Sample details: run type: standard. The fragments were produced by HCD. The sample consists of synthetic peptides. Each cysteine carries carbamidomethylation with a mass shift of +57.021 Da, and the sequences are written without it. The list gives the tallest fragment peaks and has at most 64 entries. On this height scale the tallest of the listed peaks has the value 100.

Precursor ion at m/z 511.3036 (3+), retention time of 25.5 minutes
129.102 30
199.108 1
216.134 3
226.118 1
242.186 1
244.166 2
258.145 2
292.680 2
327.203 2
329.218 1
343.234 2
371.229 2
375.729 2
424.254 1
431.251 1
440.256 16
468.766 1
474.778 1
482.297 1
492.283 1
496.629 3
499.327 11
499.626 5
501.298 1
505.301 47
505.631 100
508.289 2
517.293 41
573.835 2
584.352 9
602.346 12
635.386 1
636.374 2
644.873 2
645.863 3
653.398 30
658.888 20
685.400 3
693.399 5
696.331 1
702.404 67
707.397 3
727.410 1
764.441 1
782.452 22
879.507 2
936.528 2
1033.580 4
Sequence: KSLGLPGPPTPRSPK
Match confidence: confident, 99%
PTMs: none
Share of listed intensity explained: 95%
Backbone bonds with an ion: 12 of 14
Marked peaks:
505.631: precursor-17^3
702.404: y14^2
505.301: precursor-18^3
517.293: y10^2
129.102: y1-18
653.398: b7
782.452: y7
658.888: y13^2
440.256: y8^2
602.346: y12^2
499.327: b5
584.352: y5
693.399: b14^2
1033.580: y10
216.134: b2
685.400: y6
644.873: b13^2
508.289: y10-18^2
258.145: int SLG
375.729: b8^2
292.680: y5^2
327.203: b7^2
936.528: y9
573.835: y11^2
879.507: y8
636.374: b7-17
244.166: y2
371.229: int SLGL
635.386: b7-18
764.441: y7-18
468.766: y9^2
424.254: b9^2
329.218: b3
431.251: y8-18^2
482.297: b5-17
474.778: b10^2
199.108: b2-17